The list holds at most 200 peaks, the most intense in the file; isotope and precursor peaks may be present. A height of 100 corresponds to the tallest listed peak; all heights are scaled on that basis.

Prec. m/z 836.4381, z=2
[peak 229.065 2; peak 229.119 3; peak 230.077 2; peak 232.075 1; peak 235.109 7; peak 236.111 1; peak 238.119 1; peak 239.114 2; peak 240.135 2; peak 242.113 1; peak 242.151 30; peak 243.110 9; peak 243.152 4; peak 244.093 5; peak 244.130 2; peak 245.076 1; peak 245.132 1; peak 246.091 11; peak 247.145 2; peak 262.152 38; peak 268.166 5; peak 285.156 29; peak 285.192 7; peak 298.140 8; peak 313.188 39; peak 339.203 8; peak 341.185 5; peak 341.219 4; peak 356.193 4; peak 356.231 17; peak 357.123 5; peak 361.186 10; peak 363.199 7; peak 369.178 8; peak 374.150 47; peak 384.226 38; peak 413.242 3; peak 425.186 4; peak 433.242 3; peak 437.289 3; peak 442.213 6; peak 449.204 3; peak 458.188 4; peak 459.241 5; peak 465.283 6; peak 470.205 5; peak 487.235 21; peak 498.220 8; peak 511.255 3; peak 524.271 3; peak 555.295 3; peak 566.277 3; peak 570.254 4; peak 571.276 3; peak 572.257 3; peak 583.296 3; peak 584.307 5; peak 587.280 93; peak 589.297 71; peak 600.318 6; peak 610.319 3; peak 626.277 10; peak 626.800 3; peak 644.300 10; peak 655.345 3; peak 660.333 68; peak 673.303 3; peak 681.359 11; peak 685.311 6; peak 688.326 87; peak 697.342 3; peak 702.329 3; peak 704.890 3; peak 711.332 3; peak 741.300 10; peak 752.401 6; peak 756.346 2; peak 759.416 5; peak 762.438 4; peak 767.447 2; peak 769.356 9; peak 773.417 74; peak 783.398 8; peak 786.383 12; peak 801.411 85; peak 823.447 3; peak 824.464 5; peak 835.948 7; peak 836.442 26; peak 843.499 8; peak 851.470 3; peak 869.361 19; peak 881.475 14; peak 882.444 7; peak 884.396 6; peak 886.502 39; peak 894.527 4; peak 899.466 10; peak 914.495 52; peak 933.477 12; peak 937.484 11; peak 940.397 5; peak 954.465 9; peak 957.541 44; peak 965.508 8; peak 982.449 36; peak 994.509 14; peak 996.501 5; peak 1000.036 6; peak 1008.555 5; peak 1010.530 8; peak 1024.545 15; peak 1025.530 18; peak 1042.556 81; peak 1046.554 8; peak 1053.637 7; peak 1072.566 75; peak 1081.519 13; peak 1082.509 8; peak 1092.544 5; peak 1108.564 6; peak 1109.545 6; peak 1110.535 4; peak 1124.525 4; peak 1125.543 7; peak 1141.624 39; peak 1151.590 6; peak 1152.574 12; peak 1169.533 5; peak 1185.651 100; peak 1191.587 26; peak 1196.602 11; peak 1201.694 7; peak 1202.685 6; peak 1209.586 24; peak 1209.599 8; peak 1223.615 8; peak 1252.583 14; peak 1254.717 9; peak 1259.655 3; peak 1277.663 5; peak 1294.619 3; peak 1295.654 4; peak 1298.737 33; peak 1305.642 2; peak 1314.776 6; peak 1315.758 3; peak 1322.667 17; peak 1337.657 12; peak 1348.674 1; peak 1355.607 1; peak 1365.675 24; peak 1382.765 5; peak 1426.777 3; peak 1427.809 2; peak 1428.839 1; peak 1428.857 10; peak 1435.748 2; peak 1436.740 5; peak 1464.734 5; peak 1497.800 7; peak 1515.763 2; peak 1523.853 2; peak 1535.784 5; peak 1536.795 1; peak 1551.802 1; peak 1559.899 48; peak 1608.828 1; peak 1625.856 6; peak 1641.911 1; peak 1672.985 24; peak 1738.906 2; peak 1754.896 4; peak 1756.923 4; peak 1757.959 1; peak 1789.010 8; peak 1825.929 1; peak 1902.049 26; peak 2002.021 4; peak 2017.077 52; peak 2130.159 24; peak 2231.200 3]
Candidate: MNQILDAILAPESTR (0.99)
Mods: none | Elemental formula: C71H122N20O24S | Protein match: Crotonyl-CoA reductase (ccr, A0ABY3YVC1) | Taxon: Streptomyces rimosus | Neutral mass: 1670.862 Da | Residues the ladder does not order: M1-N2, P11-E12, S13-R15
Ion assignments: 229.065 b2-NH3; 246.091 b2; 298.140 internal APE; 356.193 internal NQI; 357.123 b3-NH3; 363.199 y3; 374.150 b3; 413.242 internal ILDA; 459.241 a4; 470.205 b4-NH3; 487.235 b4; 583.296 b5-NH3; 589.297 y5; 600.318 b5; 660.333 y6; 697.342 b6-H2O; 704.890 y13-H2O++; 769.356 b7-NH3; 773.417 y7; 786.383 b7; 836.442 prec++; 882.444 b8-NH3; 886.502 y8; 899.466 b8; 957.541 y9; 1072.566 y10; 1185.651 y11; 1298.737 y12

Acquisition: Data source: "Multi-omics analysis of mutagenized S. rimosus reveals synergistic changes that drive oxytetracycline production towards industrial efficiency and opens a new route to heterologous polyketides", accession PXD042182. Sample species: Streptomyces rimosus subsp. rimosus. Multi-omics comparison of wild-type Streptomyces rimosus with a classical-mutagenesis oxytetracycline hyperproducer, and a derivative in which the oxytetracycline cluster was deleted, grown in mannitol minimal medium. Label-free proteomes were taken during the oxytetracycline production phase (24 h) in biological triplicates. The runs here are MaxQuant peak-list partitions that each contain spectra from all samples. Sample details: material: cells. The enzyme used for digestion was trypsin. The measurements were made on Q Exactive HF. Multiply charged fragments may be listed at their singly charged m/z, since the data were charge-deconvoluted.